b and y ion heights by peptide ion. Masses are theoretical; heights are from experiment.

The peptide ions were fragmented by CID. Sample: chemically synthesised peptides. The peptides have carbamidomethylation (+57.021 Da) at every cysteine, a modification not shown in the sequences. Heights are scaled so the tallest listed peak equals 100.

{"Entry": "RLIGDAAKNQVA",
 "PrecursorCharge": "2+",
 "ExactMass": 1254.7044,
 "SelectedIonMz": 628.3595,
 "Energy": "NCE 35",
 "masses": [270.192, 313.685, 317.182, 383.277, 413.251, 431.225, 437.225, 440.298, 470.272, 493.767, 534.301, 550.309, 555.325, 559.320, 583.836, 697.399, 701.394, 825.494, 873.442, 939.537, 986.527, 1067.596, 1099.611],
 "heights": [5, 1, 2, 19, 4, 4, 2, 5, 26, 1, 21, 2, 78, 13, 100, 74, 26, 58, 5, 14, 2, 2, 2],
 "assignment": ["b2", "b6^2", "y3", "b3", "b8^2", "y4", "y9^2", "b4", "b9^2", "y10^2", "b10^2", "y11^2", "b5", "y5", "b11^2", "b7", "y7", "b8", "y9", "b9", "y10", "b10", "y11"]}

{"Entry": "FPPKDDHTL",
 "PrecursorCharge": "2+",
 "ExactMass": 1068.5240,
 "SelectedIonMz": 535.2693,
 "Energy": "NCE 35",
 "masses": [233.150, 243.121, 245.128, 364.682, 370.208, 413.209, 419.198, 461.735, 469.722, 470.276, 485.235, 585.303, 600.262, 700.330, 728.357, 825.410, 837.389, 922.463, 938.437],
 "heights": [9, 3, 31, 6, 6, 20, 9, 60, 100, 97, 20, 3, 6, 9, 3, 91, 14, 26, 6],
 "assignment": ["y2", "y4^2", "b2", "y6^2", "y3", "y7^2", "b7^2", "y8^2", "b8^2", "b4", "y4", "b5", "y5", "b6", "y6", "y7", "b7", "y8", "b8"]}

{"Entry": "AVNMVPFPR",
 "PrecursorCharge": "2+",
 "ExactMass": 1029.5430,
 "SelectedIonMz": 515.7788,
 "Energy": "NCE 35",
 "masses": [272.172, 285.156, 416.196, 419.240, 430.726, 480.260, 615.361, 746.402, 860.445],
 "heights": [18, 9, 45, 5, 23, 14, 27, 100, 18],
 "assignment": ["y2", "b3", "b4", "y3", "y7^2", "y8^2", "y5", "y6", "y7"]}

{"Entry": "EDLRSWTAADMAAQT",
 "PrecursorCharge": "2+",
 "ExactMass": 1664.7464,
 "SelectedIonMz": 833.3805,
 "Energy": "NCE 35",
 "masses": [248.124, 319.161, 390.198, 514.262, 521.239, 573.265, 601.294, 636.266, 638.785, 674.304, 707.303, 709.822, 711.346, 768.859, 773.851, 778.340, 787.373, 879.388, 888.421, 959.458, 1030.495, 1145.522, 1152.499, 1276.563, 1347.600, 1418.637],
 "heights": [2, 3, 2, 3, 3, 3, 3, 6, 6, 21, 6, 19, 3, 6, 100, 6, 13, 6, 11, 16, 24, 11, 3, 16, 23, 24],
 "assignment": ["y2", "y3", "y4", "b4", "y5", "b10^2", "b5", "y6", "b11^2", "b12^2", "y7", "b13^2", "y13^2", "y14^2", "b14^2", "y8", "b6", "y9", "b7", "b8", "b9", "b10", "y11", "b11", "b12", "b13"]}

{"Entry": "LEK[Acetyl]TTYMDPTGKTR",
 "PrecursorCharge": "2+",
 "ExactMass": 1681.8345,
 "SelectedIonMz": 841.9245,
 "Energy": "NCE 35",
 "masses": [276.167, 413.239, 461.283, 514.287, 562.331, 585.285, 615.335, 635.808, 659.383, 720.861, 774.410, 778.398, 785.383, 905.451, 909.439, 1024.466, 1068.514, 1169.562, 1270.610, 1407.682, 1440.715, 1508.730],
 "heights": [2, 11, 3, 3, 2, 2, 3, 3, 100, 34, 20, 6, 6, 25, 2, 16, 25, 24, 22, 3, 2, 1],
 "assignment": ["y2", "b3", "y4", "b4", "y5", "y10^2", "b5", "y11^2", "y6", "y12^2", "y7", "b6", "y13^2", "y8", "b7", "b8", "y9", "y10", "y11", "b12", "y12", "b13"]}